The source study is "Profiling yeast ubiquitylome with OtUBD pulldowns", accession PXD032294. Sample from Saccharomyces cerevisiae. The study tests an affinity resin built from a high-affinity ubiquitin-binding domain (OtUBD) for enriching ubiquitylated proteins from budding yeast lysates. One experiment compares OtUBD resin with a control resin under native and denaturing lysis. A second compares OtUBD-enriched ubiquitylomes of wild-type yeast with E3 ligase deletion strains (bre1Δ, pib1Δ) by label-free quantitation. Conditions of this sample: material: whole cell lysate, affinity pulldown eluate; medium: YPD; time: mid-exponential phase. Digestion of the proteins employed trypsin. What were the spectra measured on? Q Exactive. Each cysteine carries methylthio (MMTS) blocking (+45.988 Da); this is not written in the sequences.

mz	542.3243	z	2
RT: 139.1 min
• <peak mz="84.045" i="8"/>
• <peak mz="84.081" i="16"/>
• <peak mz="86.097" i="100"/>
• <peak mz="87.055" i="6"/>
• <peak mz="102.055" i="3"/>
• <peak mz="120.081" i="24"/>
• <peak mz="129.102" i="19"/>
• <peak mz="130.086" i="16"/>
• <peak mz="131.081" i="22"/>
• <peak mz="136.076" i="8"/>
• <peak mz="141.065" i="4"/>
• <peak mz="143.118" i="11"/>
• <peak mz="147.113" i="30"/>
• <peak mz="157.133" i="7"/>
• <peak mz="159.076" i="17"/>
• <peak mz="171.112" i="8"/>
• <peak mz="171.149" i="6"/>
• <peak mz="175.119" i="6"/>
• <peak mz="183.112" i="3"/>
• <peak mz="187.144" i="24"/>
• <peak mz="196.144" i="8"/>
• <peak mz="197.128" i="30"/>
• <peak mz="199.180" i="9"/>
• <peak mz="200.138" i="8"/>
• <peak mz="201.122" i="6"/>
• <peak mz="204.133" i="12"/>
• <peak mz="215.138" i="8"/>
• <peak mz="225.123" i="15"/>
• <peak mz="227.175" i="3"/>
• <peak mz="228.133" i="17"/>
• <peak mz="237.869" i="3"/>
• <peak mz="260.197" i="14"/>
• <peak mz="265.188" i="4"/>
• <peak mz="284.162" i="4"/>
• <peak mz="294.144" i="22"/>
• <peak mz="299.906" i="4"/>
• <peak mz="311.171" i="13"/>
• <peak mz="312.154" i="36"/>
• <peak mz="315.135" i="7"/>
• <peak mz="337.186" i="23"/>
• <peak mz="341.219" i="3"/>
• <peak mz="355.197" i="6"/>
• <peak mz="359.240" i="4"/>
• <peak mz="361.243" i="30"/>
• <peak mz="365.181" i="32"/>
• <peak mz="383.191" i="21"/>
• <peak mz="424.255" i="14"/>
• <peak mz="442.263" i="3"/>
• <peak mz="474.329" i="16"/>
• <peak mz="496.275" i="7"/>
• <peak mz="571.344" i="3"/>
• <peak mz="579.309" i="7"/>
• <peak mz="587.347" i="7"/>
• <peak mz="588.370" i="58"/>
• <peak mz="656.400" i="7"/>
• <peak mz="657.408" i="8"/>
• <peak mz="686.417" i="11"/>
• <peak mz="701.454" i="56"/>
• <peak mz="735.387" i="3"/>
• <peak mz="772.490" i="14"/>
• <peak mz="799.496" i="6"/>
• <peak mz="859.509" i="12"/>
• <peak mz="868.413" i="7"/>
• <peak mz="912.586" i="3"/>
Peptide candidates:
  (-17.03)-QLSALNITIK - 99%
PTMs: cyclisation to pyroglutamate on the N-terminus | Error: +0.4 ppm | Bond coverage: 8 of 9 | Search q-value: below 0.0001 | Source protein: Asparagine--tRNA ligase, cytoplasmic (DED81, P38707) | Organism: Saccharomyces cerevisiae | Neutral mass: 1082.634 Da | Residues whose order the peaks leave open: Q1-L2
Fragment ions: [(84.045, "a1"), (84.081, "immonium K-NH3"), (86.097, "immonium L/I"), (87.055, "immonium N"), (129.102, "y1-H2O"), (130.086, "y1-NH3"), (131.081, "int(SA-CO)"), (141.065, "int(SA-H2O)"), (147.113, "y1"), (159.076, "int(SA)"), (183.112, "int(LS-H2O)"), (187.144, "int(IT-CO)"), (197.128, "a2"), (200.138, "int(LN-CO)"), (201.122, "int(LS)"), (215.138, "int(IT)"), (225.123, "b2"), (228.133, "int(LN)"), (260.197, "y2"), (284.162, "a3"), (294.144, "b3-H2O"), (312.154, "b3"), (341.219, "int(LNI)"), (355.197, "a4"), (361.243, "y3"), (365.181, "b4-H2O"), (383.191, "b4"), (442.263, "int(LNIT)"), (474.329, "y4"), (496.275, "b5"), (571.344, "y5-NH3"), (588.370, "y5"), (701.454, "y6"), (772.490, "y7")]